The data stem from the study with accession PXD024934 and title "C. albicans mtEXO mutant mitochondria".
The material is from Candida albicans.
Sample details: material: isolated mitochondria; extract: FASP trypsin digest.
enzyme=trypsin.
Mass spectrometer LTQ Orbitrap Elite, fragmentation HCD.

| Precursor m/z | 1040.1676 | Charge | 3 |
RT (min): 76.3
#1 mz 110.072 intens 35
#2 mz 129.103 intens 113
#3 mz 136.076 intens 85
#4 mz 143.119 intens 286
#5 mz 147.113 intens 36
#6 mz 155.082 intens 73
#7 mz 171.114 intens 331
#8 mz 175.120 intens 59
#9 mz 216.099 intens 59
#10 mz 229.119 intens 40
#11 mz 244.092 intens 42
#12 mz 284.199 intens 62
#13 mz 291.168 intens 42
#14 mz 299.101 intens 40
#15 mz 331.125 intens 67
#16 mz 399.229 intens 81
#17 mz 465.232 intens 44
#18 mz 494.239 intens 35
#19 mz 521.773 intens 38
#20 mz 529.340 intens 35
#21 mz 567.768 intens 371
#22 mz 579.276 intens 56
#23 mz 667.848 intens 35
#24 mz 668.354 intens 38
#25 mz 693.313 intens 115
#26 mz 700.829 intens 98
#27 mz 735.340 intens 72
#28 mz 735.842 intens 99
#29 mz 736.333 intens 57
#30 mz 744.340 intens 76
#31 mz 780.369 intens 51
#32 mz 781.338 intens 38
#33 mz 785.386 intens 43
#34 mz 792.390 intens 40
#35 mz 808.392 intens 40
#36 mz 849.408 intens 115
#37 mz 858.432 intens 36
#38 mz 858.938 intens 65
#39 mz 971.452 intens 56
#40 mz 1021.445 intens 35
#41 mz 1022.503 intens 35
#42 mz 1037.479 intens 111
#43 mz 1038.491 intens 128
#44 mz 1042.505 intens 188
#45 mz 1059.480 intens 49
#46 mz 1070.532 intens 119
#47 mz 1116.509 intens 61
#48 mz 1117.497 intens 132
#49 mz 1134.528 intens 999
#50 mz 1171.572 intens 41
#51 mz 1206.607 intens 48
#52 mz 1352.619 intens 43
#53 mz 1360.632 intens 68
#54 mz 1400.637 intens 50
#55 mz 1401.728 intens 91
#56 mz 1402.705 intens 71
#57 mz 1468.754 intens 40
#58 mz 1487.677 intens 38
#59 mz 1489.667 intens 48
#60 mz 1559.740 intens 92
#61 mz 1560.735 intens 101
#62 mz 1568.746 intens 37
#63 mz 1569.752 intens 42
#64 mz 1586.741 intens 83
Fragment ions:
y1-H2O	129.10
Y immonium	136.08
a2	143.12
y1	147.11
internal-PG	155.08
b2	171.11
internal-TN	216.10
internal-LD	229.12
b3	284.20
y3	291.17
internal-TND	331.13
b4	399.23
y5	465.23
internal-PPNAN	494.24
y12(2+)	567.77
y6	579.28
y7	693.31
y8	792.39
y9	849.41
y11	1037.48
y11+i	1038.49
y12-H2O	1116.51
y12-NH3	1117.50
y12	1134.53
b12	1206.61
y27(2+)	1360.63
b14	1468.75
precursor(2+)	1559.74
Match: AVLDPPNANKGEYVTNDSVPGMGVNNSSGSK (high)
Modifications: none | Formula: C130H208N38O49S | Monoisotopic mass: 3117.4673 Da | Precursor mass error: +4.4 ppm | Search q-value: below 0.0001 | Protein: Rho family GTPase (RAC1, A0A1D8PDV5) | Residues: 176-206 | Order not fixed by the main ion series: A1-V2, P5-E12, Y13-V14, T15-V19, G21-M22, G29-S30